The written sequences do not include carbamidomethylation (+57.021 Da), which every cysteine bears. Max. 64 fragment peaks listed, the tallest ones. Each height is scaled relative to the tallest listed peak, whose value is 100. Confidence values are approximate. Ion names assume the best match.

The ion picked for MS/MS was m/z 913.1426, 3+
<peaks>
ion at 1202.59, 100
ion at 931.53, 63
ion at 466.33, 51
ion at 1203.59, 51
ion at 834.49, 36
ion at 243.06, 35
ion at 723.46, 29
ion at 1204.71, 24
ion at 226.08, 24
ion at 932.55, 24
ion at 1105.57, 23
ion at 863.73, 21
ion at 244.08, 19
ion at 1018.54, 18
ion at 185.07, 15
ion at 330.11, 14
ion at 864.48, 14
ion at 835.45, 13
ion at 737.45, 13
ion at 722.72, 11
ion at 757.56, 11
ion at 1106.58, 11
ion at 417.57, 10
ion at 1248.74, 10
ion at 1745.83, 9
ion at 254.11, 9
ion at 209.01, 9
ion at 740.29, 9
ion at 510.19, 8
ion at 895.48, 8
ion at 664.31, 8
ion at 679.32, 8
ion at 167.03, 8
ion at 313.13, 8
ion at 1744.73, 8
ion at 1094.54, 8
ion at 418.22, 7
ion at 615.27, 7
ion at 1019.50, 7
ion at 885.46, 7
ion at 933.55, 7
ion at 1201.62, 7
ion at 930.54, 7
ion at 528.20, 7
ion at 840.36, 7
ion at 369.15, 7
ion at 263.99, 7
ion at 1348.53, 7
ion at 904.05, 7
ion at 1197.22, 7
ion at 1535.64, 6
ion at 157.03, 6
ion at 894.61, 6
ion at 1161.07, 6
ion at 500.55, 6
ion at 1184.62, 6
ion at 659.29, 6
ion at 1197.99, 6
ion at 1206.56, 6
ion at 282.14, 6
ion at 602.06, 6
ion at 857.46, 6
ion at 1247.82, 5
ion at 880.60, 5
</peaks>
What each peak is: 185.07 y_1+ +R(+10) | 737.45 y_6+ | 369.15 y_6++ | 834.49 y_7+ +P | 418.22 y_7++ | 931.53 y_8+ +P | 466.33 y_8++ | 1018.54 y_9+ +S | 1105.57 y_10+ +S | 1202.59 y_11+ +P | 602.06 y_11++ | 243.06 b_2+ +NQ | 330.11 b_3+ +S | 528.20 b_5+ +PT | 857.46 b_8+ +EAE | 1535.64 b_15+ | 904.05 b_18++ +PSS | 167.03 y_1-H2O+ | 1184.62 y_11-H2O+ | 226.08 b_2-NH3+ | 313.13 b_3-NH3+ | 510.19 b_5-H2O+ | 840.36 b_8-NH3+ | 659.29 b_13-H2O++ | 1161.07 b_23-H2O++ | 835.45 y_7+ iso1 | 932.55 y_8+ iso1 | 1019.50 y_9+ iso1 | 1106.58 y_10+ iso1 | 1203.59 y_11+ iso1
Peptide candidates:
* NQSPTEAEK(+8)PASSSLPSSPPPQLLTR(+10) [firm]
Modifications: a heavy SILAC label on K9 and a heavy SILAC label on R26; Theoretical neutral mass: 2736.4049 Da; Mass error: +0.4 ppm; Explained intensity: 64%; Bond coverage: 11 of 25; Protein: Nuclear pore complex protein Nup88 (NUP88, Q99567); Taxon: Homo sapiens; Observed mass: 2736.406 Da

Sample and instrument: Organism(s): Homo sapiens. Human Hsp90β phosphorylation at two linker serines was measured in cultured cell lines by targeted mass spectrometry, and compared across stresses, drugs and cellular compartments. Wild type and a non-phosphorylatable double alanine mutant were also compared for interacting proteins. MS used: Orbitrap Fusion. Fragment m/z values are accurate only to about 0.5.